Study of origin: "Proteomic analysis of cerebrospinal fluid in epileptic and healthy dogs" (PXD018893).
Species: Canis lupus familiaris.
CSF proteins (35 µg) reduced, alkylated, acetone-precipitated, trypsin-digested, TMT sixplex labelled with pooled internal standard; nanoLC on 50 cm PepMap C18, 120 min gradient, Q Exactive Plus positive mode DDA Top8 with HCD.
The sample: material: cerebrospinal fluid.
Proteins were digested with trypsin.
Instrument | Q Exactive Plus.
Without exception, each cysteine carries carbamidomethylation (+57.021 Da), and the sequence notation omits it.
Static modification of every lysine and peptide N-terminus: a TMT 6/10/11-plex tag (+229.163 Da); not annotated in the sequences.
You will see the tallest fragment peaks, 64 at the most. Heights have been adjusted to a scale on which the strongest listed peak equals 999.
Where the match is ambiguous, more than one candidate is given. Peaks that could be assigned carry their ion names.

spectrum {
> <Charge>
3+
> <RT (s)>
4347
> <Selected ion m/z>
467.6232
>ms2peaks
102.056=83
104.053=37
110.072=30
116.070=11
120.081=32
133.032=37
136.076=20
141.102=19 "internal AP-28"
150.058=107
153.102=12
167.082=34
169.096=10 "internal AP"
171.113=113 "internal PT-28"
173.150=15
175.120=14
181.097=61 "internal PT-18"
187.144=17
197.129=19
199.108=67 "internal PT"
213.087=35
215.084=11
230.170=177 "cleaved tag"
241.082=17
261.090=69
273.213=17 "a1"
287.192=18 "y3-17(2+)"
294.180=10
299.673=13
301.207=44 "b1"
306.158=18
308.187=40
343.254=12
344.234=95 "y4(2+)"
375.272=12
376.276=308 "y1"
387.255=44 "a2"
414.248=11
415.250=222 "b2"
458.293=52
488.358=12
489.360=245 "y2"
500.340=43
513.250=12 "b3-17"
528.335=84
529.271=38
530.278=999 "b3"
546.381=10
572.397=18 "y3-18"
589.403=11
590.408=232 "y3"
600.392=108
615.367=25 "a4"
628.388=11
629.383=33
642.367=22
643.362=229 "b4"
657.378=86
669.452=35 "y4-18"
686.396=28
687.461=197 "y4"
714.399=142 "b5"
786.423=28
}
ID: ANDIAPTLK (almost certain, 99%)
Mods: only the fixed ones; Monoisotopic mass: 1399.8441 Da; Intensity explained: 72%; Bond coverage: 8 of 8; Measured neutral mass: 1399.848 Da